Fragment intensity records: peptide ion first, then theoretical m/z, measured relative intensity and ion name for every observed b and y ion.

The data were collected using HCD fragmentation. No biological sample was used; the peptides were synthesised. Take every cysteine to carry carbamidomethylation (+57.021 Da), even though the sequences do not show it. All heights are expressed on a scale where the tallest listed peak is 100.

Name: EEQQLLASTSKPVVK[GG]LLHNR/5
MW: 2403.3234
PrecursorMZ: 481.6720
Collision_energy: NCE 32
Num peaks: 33
175.119 8 y_1
213.614 6 y_3++
259.092 3 b_2
270.156 3 y_4++
289.162 18 y_2
326.698 4 y_5++
387.151 10 b_3
397.244 5 y_9+++
426.221 38 y_3
439.942 3 y_10+++
447.767 12 y_6++
468.953 4 y_11+++
497.301 16 y_7++
502.635 15 y_12+++
515.210 37 b_4
531.646 43 y_13+++
539.305 37 y_4
546.835 6 y_8++
555.325 44 y_14+++
593.020 8 y_15+++
595.362 100 y_9++
628.294 35 b_5
652.389 32 y_5
659.409 14 y_10++
702.925 21 y_11++
741.378 3 b_6
753.449 20 y_12++
796.965 20 y_13++
832.484 8 y_14++
894.527 15 y_6
993.595 11 y_7
1092.664 4 y_8
1189.716 22 y_9

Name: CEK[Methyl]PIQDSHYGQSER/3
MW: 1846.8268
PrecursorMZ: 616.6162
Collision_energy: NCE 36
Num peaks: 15
175.119 19 y_1
290.081 4 b_2
438.702 15 y_7++
482.218 7 y_8++
519.252 6 y_4
555.256 6 b_9++
576.274 78 y_5
642.328 7 b_5
739.337 100 y_6
779.884 12 y_13++
876.396 7 y_7
885.413 25 b_7
963.428 4 y_8
972.445 27 b_8
1078.455 7 y_9

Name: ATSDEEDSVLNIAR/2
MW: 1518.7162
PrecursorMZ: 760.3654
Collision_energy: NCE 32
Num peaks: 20
173.092 32 b_2
175.119 18 y_1
246.156 32 y_2
260.124 1 b_3
359.240 18 y_3
375.151 11 b_4
473.283 47 y_4
504.194 5 b_5
586.367 80 y_5
633.236 4 b_6
685.436 31 y_6
748.263 3 b_7
772.468 77 y_7
835.295 2 b_8
887.495 100 y_8
1016.537 89 y_9
1145.580 44 y_10
1260.607 35 y_11
1347.639 52 y_12
1448.686 2 y_13

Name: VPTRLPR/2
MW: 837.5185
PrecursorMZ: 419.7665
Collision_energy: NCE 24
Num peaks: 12
175.119 30 y_1
197.128 13 b_2
271.182 2 y_4++
272.172 13 y_2
321.706 12 y_5++
370.232 100 y_6++
385.256 17 y_3
454.277 15 b_4
567.361 10 b_5
642.405 7 y_5
664.414 18 b_6
739.457 10 y_6

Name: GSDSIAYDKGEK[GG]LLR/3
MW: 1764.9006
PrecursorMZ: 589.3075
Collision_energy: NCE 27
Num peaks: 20
145.061 5 b_2
175.119 2 y_1
260.088 3 b_3
288.203 1 y_2
347.120 9 b_4
401.287 1 y_3
460.204 3 b_5
479.296 6 y_7++
531.241 1 b_6
536.809 9 y_8++
618.341 28 y_9++
643.425 2 y_4
653.859 100 y_10++
710.401 24 y_11++
753.917 23 y_12++
772.468 1 y_5
811.431 23 y_13++
829.489 8 y_6
957.584 1 y_7
1072.611 2 y_8

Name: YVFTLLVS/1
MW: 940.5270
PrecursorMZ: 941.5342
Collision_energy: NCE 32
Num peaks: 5
263.139 100 b_2
410.207 31 b_3
511.255 47 b_4
624.339 53 b_5
737.423 27 b_6

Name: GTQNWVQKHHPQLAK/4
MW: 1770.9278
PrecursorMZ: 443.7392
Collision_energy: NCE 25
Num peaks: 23
147.113 15 y_1
159.076 42 b_2
218.150 6 y_2
278.676 64 y_5++
287.135 3 b_3
331.234 3 y_3
347.206 12 y_6++
395.900 9 y_10+++
415.735 12 y_7++
457.926 15 y_11+++
479.783 9 y_8++
495.941 73 y_12+++
538.627 100 y_13+++
540.273 12 b_9++
543.812 21 y_9++
556.345 39 y_5
572.309 6 y_14+++
593.346 33 y_10++
608.802 3 b_10++
686.386 24 y_11++
693.404 9 y_6
743.407 9 y_12++
830.463 6 y_7

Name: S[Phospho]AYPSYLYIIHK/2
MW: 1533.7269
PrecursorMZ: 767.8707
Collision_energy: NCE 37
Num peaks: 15
147.113 16 y_1
239.043 31 b_2
284.172 100 y_2
397.256 55 y_3
402.106 61 b_3
475.279 2 y_7++
510.340 31 y_4
567.321 27 y_9++
648.853 2 y_10++
673.403 44 y_5
786.487 30 y_6
949.551 28 y_7
1036.583 46 y_8
1133.635 80 y_9
1296.699 2 y_10

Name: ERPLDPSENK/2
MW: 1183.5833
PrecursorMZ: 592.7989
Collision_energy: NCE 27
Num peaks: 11
147.113 5 y_1
261.156 16 y_2
286.151 9 b_2
496.288 2 b_4
528.278 14 y_9++
574.283 89 y_5
611.315 100 b_5
795.400 5 b_7
899.447 9 y_8
924.442 16 b_8
1038.485 7 b_9

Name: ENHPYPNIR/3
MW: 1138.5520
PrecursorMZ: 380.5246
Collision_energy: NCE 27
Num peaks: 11
175.119 25 y_1
250.153 28 y_4++
288.203 31 y_2
380.211 29 y_6++
381.152 18 b_3
402.246 62 y_3
478.204 3 b_4
499.299 100 y_4
641.268 6 b_5
662.362 6 y_5
759.415 13 y_6